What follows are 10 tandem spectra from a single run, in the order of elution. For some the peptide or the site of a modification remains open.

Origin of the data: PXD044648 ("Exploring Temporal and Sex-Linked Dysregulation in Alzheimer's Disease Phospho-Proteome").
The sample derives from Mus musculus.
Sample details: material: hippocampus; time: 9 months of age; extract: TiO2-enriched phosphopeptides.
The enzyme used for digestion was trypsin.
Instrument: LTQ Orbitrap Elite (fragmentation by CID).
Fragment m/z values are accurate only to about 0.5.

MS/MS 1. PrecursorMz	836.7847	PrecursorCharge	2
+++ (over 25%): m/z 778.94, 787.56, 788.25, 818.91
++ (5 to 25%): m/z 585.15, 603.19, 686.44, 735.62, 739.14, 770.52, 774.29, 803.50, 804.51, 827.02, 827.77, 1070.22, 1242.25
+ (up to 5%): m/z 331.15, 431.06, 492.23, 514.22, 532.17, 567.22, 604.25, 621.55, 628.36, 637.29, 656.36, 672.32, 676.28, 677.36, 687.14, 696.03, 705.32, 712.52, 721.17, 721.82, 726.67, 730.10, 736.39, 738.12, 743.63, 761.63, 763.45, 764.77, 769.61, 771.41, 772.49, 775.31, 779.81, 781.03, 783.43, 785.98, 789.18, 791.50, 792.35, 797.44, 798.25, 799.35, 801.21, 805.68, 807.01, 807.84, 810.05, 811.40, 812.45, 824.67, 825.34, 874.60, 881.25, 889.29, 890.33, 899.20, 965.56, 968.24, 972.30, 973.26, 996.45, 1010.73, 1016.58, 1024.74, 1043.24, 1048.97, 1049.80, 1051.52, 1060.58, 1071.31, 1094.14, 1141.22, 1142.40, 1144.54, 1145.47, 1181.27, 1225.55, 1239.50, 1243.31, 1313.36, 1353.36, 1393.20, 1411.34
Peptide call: SDVETAT(ph)DS(ph)DTESR
How sure: 85%
Close rivals: SDVETAT(ph)DSDT(ph)ESR [5%]
Localization is not certain.
Calculated mass: 1671.5550 Da
Measured neutral mass: 1671.555 Da
Residues whose order the peaks leave open: S1-E4, S9-D10, T11-R14
Peak annotations for the leading candidate: y4 at 492.23, y6 at 774.29, y7 at 889.29, y8 at 1070.22, y9 at 1141.22, y10 at 1242.25, b4 at 431.06, b6 at 603.19, b8 at 899.20, y8-H3PO4 at 972.30, y9-H3PO4 at 1043.24, b6-H2O at 585.15, b8-H3PO4 at 801.21, b9-H3PO4 at 968.24, b12-H3PO4 at 1313.36, p-H3PO4²⁺ at 787.56, p-H2O²⁺ at 827.77, b6 isotope at 604.25, y6 isotope at 775.31, y7 isotope at 890.33, y8-H3PO4 isotope at 973.26, y8 isotope at 1071.31, y9 isotope at 1142.40, y10 isotope at 1243.31

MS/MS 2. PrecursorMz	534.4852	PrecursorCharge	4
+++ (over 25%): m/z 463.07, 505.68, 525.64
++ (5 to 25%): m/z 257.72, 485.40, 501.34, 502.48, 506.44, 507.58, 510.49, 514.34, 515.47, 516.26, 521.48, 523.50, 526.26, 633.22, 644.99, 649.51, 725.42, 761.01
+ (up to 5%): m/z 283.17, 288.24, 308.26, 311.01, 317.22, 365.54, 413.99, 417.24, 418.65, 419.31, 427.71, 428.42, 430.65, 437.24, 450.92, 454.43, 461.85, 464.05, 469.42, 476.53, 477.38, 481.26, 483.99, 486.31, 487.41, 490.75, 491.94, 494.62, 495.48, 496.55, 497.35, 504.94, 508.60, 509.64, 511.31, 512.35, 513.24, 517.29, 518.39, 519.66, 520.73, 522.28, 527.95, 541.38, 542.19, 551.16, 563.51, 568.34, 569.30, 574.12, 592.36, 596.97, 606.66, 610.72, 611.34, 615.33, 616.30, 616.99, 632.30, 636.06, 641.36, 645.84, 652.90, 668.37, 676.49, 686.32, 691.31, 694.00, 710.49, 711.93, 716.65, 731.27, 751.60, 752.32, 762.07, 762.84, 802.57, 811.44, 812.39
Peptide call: GNKSPS(ph)PPPDGS(ph)PAATPEIR
How sure: 35%
Close rivals: GNKS(ph)PSPPPDGS(ph)PAATPEIR [35%]; GNKS(ph)PS(ph)PPPDGSPAATPEIR [30%]
Localization is not certain.
Measured neutral mass: 2133.912 Da
Peak annotations for the leading candidate: y2 at 288.24, y4 at 514.34, y5 at 615.33, b15²⁺ at 761.01, y18-H2O³⁺ at 649.51, b14-H3PO4²⁺ at 676.49, b15-H3PO4²⁺ at 711.93, y4 isotope at 515.47

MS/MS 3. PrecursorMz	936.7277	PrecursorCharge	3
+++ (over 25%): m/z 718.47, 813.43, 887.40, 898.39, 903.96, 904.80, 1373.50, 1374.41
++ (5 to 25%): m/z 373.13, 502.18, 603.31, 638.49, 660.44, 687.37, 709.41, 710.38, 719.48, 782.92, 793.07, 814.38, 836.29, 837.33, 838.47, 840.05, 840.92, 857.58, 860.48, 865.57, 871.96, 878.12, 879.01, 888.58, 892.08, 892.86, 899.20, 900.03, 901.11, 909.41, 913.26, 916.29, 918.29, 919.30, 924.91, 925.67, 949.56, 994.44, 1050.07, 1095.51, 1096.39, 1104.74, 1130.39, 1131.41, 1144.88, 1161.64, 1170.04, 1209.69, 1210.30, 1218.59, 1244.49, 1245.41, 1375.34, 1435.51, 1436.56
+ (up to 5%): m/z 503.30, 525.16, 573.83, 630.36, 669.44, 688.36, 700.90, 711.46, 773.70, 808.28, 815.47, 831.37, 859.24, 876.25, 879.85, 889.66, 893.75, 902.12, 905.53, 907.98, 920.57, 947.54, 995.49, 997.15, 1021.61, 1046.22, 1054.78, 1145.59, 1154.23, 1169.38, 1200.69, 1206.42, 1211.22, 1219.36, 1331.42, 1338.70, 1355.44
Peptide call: ITNHEDGS(ph)PVNEPNETT(ph)PLTEPEK
How sure: 95%
Calculated mass: 2807.1576 Da
Measured neutral mass: 2807.161 Da
Residues whose order the peaks leave open: I1-T2, N3-D6, S8-V10, N14-E15, P18-L19, P22-K24
Peak annotations: y3 at 373.13, y4 at 502.18, y5 at 603.31, y7 at 813.43, y8 at 994.44, y9 at 1095.51, y11 at 1338.70, y12 at 1435.51, y12²⁺ at 718.47, y13²⁺ at 782.92, y14²⁺ at 840.05, y17²⁺ at 1021.61, y18²⁺ at 1050.07, y22³⁺ at 865.57, b10 at 1130.39, b11 at 1244.49, b12 at 1373.50, b12²⁺ at 687.37, b15²⁺ at 857.58, b16²⁺ at 907.98, b21²⁺ at 1218.59, y12-H3PO4²⁺ at 669.44, y12-H2O²⁺ at 709.41, b8-H3PO4 at 836.29, b8-H2O at 916.29, b11-H3PO4²⁺ at 573.83, b12-H3PO4²⁺ at 638.49, b15-H3PO4²⁺ at 808.28, b17-H3PO4²⁺ at 949.56, b21-H2O²⁺ at 1209.69, p-H3PO4³⁺ at 903.96, y7 isotope at 814.38, y8 isotope at 995.49, b10 isotope at 1131.41, b11 isotope at 1245.41, b12 isotope at 1374.41

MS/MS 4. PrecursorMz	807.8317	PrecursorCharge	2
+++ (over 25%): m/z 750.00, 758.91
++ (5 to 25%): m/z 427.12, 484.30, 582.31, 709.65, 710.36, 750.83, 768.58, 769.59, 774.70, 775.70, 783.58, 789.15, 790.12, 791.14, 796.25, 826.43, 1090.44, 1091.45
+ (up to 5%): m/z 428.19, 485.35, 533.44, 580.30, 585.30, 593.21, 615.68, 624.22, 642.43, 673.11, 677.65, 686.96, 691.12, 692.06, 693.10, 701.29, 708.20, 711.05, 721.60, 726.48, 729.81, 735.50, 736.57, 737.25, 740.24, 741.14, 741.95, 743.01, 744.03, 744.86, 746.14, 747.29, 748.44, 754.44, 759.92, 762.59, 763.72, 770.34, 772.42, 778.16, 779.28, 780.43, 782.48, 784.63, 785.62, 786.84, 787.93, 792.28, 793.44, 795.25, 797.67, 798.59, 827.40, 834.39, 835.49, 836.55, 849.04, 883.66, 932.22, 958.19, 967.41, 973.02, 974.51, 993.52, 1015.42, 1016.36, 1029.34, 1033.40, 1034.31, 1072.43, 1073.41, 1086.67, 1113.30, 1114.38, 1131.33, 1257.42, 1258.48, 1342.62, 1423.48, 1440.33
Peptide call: GDNAS(ph)PS(ph)PSGTPLVR
How sure: 98%
Calculated mass: 1613.6488 Da
Measured neutral mass: 1613.649 Da
Residues whose order the peaks leave open: D2-S5, P8-S9, P12-R15
Peak annotations: y4 at 484.30, y5 at 585.30, y6 at 642.43, y8 at 826.43, y9 at 993.52, y10 at 1090.44, y14²⁺ at 779.28, b7 at 789.15, y10-H2O at 1072.43, b5-H3PO4 at 427.12, b7-H3PO4 at 691.12, b11-H3PO4 at 1033.40, b11-H2O at 1113.30, p-H3PO4²⁺ at 758.91, b5-H3PO4 isotope at 428.19, y4 isotope at 485.35, y8 isotope at 827.40, b11-H3PO4 isotope at 1034.31, y10-H2O isotope at 1073.41, y10 isotope at 1091.45, b11-H2O isotope at 1114.38

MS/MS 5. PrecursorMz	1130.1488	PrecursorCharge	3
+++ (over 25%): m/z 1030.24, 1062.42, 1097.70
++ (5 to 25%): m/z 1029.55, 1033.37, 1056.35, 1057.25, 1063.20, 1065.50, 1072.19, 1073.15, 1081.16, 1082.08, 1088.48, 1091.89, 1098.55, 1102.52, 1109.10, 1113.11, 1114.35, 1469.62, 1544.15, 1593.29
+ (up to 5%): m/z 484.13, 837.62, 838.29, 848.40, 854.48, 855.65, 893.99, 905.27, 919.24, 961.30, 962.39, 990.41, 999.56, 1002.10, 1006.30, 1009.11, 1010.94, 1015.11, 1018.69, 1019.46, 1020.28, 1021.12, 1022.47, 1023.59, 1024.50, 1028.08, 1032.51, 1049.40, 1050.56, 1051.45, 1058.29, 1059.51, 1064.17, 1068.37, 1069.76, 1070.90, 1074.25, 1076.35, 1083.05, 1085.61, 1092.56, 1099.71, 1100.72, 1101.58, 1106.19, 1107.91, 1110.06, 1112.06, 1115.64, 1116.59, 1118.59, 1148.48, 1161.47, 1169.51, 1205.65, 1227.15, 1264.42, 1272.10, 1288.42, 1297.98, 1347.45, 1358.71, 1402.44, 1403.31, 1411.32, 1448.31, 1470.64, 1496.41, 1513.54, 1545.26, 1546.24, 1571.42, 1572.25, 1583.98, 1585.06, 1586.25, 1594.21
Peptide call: GM(ox)PPGLQGQSVSSGSSEIKS(ph)DDEGDENLQDTK
How sure: 70%
Close rivals: GM(ox)PPGLQGQSVSSGSS(ph)EIKSDDEGDENLQDTK [15%]; GM(ox)PPGLQGQSVSSGS(ph)SEIKSDDEGDENLQDTK [5%]
Localization is not certain.
Measured neutral mass: 3387.425 Da
Peak annotations for the leading candidate: y8 at 962.39, y15²⁺ at 893.99, y17²⁺ at 1002.10, y29³⁺ at 1030.24, y30³⁺ at 1062.42, b30²⁺ at 1571.42, y30-H2O³⁺ at 1056.35, b11-H2O at 1050.56, b11-NH3 at 1051.45, b22-H3PO4²⁺ at 1072.19, p-H3PO4³⁺ at 1097.70

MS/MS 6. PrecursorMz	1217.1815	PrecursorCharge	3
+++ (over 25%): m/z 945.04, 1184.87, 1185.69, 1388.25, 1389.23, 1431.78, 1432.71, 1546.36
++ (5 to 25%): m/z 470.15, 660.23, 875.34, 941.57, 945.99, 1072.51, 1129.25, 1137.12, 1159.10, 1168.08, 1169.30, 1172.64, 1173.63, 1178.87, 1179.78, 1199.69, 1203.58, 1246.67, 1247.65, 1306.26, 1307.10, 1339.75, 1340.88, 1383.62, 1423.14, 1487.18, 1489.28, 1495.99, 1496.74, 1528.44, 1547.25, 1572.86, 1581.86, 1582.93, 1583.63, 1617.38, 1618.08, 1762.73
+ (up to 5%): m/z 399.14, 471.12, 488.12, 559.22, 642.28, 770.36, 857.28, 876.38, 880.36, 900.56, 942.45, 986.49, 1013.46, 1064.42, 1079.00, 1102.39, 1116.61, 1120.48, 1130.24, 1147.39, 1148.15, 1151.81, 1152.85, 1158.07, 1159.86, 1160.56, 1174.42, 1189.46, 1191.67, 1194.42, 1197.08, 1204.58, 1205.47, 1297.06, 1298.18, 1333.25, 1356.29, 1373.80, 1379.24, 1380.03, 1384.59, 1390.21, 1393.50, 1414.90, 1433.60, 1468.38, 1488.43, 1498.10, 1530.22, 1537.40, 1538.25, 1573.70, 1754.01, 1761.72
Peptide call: AESSAATQS(ph)PSVSSSSSGAEPSALGGGGGS(ph)PGAC(cam)PALGAK
How sure: 20%
Close rivals: AESS(ph)AATQSPSVSSSSSGAEPSALGGGGGS(ph)PGAC(cam)PALGAK [5%]; AESSAATQSPSVSSSS(ph)SGAEPSALGGGGGS(ph)PGAC(cam)PALGAK [5%]; AES(ph)SAATQSPSVSSSSSGAEPSALGGGGGS(ph)PGAC(cam)PALGAK [5%]; anything else [65%]
Localization is not certain.
Measured neutral mass: 3648.523 Da
Peak annotations for the leading candidate: y10 at 941.57, y16 at 1393.50, y20 at 1761.72, b20²⁺ at 945.04, b23²⁺ at 1072.51, b32²⁺ at 1431.78, y28-H3PO4²⁺ at 1178.87, b26-H3PO4²⁺ at 1137.12, b30-H3PO4²⁺ at 1306.26, p-H3PO4³⁺ at 1184.87, y10 isotope at 942.45

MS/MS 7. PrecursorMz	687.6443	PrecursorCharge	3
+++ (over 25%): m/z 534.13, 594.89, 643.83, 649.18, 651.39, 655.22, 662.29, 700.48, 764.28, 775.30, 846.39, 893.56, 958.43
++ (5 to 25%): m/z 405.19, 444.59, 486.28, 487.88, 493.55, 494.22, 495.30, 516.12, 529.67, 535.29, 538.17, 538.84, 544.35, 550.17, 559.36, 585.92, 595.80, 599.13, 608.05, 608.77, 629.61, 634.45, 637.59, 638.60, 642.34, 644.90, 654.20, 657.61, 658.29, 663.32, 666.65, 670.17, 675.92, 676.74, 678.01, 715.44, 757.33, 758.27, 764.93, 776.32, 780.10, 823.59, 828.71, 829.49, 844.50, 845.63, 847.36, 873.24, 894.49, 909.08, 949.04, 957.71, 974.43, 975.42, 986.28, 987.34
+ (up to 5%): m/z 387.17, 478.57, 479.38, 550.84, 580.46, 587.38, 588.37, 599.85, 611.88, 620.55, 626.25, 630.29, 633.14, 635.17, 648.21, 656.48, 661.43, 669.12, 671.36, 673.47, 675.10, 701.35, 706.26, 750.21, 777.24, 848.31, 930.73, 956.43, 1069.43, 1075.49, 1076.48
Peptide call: RSYSS(ph)PDITQALQEEEK
How sure: 80%
Close rivals: RS(ph)YSSPDITQALQEEEK [15%]; RSYS(ph)SPDITQALQEEEK [5%]
Localization is not certain.
Measured neutral mass: 2059.911 Da
Peak annotations for the leading candidate: y3 at 405.19, y4 at 534.13, y5 at 662.29, y6 at 775.30, y7 at 846.39, y8 at 974.43, y8²⁺ at 487.88, y9 at 1075.49, y9²⁺ at 538.17, b4 at 494.22, b7 at 873.24, b8 at 986.28, b9²⁺ at 544.35, b10²⁺ at 608.05, b11²⁺ at 643.83, b12²⁺ at 700.48, b13²⁺ at 764.28, b14²⁺ at 828.71, b15²⁺ at 893.56, b16²⁺ at 957.71, y4-H2O at 516.12, y6-H2O at 757.33, y10-H2O²⁺ at 585.92, b8-H3PO4²⁺ at 444.59, b9-H3PO4²⁺ at 495.30, b10-H3PO4²⁺ at 559.36, b10-H2O²⁺ at 599.13, b12-H3PO4²⁺ at 651.39, b13-H3PO4²⁺ at 715.44, b14-H3PO4²⁺ at 780.10, b15-H3PO4²⁺ at 844.50, y10²⁺ or b11-H3PO4²⁺ at 594.89, b16-H3PO4²⁺ or y15²⁺ at 909.08, p-H3PO4³⁺ at 655.22, y5 isotope at 663.32, y6 isotope at 776.32, y7 isotope at 847.36, y8 isotope at 975.42, b8 isotope at 987.34

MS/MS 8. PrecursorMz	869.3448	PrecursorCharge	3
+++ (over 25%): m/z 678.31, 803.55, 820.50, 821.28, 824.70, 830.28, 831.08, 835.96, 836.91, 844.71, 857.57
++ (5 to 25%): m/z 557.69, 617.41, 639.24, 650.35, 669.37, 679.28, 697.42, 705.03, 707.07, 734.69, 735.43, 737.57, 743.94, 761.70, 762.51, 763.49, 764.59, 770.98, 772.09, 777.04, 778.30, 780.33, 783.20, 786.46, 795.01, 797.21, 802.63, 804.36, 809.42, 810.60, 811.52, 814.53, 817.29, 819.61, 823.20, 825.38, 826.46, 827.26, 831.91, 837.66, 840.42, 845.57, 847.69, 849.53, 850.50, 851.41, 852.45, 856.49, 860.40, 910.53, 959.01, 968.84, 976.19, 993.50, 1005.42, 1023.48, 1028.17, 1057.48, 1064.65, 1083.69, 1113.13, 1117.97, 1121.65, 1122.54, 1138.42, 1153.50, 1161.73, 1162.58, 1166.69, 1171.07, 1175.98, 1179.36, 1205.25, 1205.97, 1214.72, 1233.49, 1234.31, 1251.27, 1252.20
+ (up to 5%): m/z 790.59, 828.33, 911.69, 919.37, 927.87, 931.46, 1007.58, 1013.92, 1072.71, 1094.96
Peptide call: TLS(ph)QSS(ph)ESGTLPSGPPGHTMEVSC(cam)
How sure: 15%
Close rivals: T(ph)LSQSS(ph)ESGTLPSGPPGHTMEVSC(cam) [10%]; TLSQS(ph)S(ph)ESGTLPSGPPGHTMEVSC(cam) [10%]; TLS(ph)QS(ph)SESGTLPSGPPGHTMEVSC(cam) [10%]; anything else [55%]
Localization is not certain.
Measured neutral mass: 2605.013 Da
Peak annotations for the leading candidate: y13²⁺ at 678.31, y14²⁺ at 734.69, y17²⁺ at 857.57, b10 at 1138.42, b11 at 1251.27, b21²⁺ at 1121.65, b22²⁺ at 1171.07, b11-H2O at 1233.49, b16-H3PO4²⁺ at 795.01, b11-H2O isotope at 1234.31, b11 isotope at 1252.20

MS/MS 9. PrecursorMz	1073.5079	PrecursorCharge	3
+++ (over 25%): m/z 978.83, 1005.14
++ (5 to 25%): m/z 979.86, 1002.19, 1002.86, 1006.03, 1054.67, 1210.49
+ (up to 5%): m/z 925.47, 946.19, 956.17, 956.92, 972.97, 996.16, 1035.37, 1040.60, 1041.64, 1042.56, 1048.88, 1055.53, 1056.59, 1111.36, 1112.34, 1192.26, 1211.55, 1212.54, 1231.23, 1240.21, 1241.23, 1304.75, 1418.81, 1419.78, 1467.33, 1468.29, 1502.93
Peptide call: DVAPPMEEEIVPGNDTTS(ph)PKETETTLPIK
How sure: 55%
Close rivals: DVAPPMEEEIVPGNDTTSPKETETT(ph)LPIK [10%]; DVAPPMEEEIVPGNDTTSPKETET(ph)TLPIK [10%]; DVAPPMEEEIVPGNDTTSPKET(ph)ETTLPIK [5%]; anything else [20%]
Localization is not certain.
Measured neutral mass: 3217.502 Da
Peak annotations for the leading candidate: y18²⁺ at 1005.14, y19²⁺ at 1054.67, y26²⁺ at 1467.33, y26³⁺ at 978.83, b11 at 1210.49, y18-H3PO4²⁺ at 956.17, b11 isotope at 1211.55

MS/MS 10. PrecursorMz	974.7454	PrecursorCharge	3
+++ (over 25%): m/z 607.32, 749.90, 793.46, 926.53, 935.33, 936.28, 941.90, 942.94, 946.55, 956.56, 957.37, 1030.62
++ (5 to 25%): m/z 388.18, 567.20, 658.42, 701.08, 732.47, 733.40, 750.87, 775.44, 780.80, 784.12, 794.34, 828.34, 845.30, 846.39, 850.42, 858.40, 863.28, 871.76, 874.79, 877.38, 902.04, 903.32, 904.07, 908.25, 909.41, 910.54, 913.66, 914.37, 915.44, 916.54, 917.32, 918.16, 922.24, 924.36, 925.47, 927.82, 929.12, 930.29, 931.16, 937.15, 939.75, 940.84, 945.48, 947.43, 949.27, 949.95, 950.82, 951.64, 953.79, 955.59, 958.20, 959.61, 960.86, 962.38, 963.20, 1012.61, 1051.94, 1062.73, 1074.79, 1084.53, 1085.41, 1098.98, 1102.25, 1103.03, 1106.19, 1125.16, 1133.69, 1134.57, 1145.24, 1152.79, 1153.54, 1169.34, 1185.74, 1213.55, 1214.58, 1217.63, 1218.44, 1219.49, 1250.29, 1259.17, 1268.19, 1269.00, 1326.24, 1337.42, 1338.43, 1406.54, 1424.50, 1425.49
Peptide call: GYSYFTGSS(ph)PPLSPSTPSES(ph)PTFSPGK
How sure: 50%
Close rivals: GYSYFTGSS(ph)PPLSPST(ph)PSESPTFSPGK [10%]; GYSYFTGSS(ph)PPLSPSTPS(ph)ESPTFSPGK [10%]; anything else [30%]
Localization is not certain.
Measured neutral mass: 2921.214 Da
Peak annotations for the leading candidate: y4 at 388.18, y11 at 1213.55, y11²⁺ at 607.32, y14²⁺ at 749.90, y15²⁺ at 793.46, y19²⁺ at 1030.62, b8 at 863.28, b12 at 1337.42, b13 at 1424.50, b17²⁺ at 904.07, b23²⁺ at 1268.19, b8-H2O at 845.30, b19-H3PO4²⁺ at 963.20, b23-H2O²⁺ or y24-H3PO4²⁺ at 1259.17, p-H3PO4³⁺ at 941.90, y11 isotope at 1214.58, b12 isotope at 1338.43, b13 isotope at 1425.49